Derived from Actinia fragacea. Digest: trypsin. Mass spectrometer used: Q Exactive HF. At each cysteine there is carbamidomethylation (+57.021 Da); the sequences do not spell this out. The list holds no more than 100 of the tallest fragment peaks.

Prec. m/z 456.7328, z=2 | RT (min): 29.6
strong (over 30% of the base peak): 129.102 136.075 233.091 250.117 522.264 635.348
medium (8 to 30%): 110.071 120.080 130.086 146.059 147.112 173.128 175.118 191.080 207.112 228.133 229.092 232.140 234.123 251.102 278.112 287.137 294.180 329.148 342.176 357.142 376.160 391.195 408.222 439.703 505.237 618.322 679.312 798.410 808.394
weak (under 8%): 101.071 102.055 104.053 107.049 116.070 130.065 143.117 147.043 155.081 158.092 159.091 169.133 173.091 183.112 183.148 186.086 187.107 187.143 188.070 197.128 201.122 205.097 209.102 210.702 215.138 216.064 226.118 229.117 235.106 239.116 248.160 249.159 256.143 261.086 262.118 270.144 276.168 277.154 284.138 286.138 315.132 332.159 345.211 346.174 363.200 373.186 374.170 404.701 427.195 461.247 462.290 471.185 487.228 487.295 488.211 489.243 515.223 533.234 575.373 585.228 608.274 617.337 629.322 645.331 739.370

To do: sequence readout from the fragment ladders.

Precursor (2+) at m/z 456.7328: neutral mass 911.451 Da.

y ladder from the C-terminus, baseline water + proton = 19.018:
y1 147.112: +128.094 = K
y2 294.180: +147.068 = F
y3 408.222: +114.042 = N
y4 522.264: +114.042 = N
y5 635.348: +113.084 = L/I
y6 798.410: +163.062 = Y
From the last y ion to the intact peptide (MH+): 114.05 = N

b series (read from the N-terminus; start 1.007, a proton):
b2 278.112: +277.105 = a mass that would fit N + Y
b3 391.195: +113.083 = L/I
b4 505.237: +114.042 = N
Last b ion to MH+ minus water: 389.21 = a gap, not read here

NYLNNFK, calculated mass 911.450 Da, is the peptide that was matched. These steps cannot tell L from I.

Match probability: 0.99
Identified fragments:
| m/z | ion |
|---|---|
| 147.112 | y1 |
| 294.180 | y2 |
| 408.222 | y3 |
| 522.264 | y4 |
| 635.348 | y5 |
| 798.410 | y6 |
| 278.112 | b2 |
| 391.195 | b3 |
| 505.237 | b4 |
| 129.102 | y1-H2O |
| 130.086 | y1-NH3 |
| 276.168 | y2-H2O |
| 277.154 | y2-NH3 |
| 618.322 | y5-NH3 |
| 261.086 | b2-NH3 |
| 373.186 | b3-H2O |
| 374.170 | b3-NH3 |
| 487.228 | b4-H2O |
| 488.211 | b4-NH3 |
| 250.117 | a2 |
| 363.200 | a3 |
| 228.133 | int. LN |
| 229.092 | int. NN |
| 234.123 | int. NF-CO |
| 262.118 | int. NF |
| 342.176 | int. LNN |
| 376.160 | int. NNF |
| 489.243 | int. LNNF |
| 120.080 | imm(F) |
| 136.075 | imm(Y) |